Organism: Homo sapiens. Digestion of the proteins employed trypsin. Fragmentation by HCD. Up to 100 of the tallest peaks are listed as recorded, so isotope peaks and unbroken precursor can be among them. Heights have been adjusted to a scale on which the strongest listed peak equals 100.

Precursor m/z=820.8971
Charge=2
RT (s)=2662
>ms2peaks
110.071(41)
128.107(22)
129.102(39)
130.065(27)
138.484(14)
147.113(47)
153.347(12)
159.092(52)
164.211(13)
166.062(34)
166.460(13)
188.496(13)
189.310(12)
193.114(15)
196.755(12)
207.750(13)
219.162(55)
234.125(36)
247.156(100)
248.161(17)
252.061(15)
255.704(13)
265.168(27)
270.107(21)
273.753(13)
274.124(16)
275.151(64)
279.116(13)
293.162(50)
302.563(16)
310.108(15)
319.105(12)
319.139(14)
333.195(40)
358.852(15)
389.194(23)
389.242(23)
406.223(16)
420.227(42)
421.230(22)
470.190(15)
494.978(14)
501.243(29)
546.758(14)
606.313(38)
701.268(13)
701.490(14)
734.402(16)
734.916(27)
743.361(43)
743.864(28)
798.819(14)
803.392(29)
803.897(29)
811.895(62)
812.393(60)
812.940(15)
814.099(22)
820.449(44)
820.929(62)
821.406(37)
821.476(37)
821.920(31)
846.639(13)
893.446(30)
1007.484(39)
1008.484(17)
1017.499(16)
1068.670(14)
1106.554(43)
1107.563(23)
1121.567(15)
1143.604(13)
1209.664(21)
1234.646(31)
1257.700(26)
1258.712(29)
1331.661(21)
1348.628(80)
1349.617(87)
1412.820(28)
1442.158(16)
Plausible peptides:
1. [Acetyl]-LHNQVNGTEWSWK, probability 0.99
Formula: C74H105N21O22 | Intensity explained: 40% | Cleavages seen: 8 of 12 | Neutral mass: 1639.780 Da | Order taken from the database: N3-Q4, N6-E9
Ion assignments: 110.071 = imm. H, 128.107 = a1, 129.102 = y1-H2O, 147.113 = y1, 159.092 = imm. W, 265.168 = a2, 275.151 = b2-H2O, 293.162 = b2, 333.195 = y2, 389.194 = b3-H2O, 420.227 = y3, 421.230 = y3 M+1, 606.313 = y4, 743.361 = y12^2, 743.864 = y12^2 M+1, 811.895 = parent-H2O^2, 812.393 = parent-H2O^2 M+1, 1007.484 = y8, 1008.484 = y8 M+1, 1017.499 = b9-H2O, 1106.554 = y9, 1107.563 = y9 M+1, 1348.628 = y11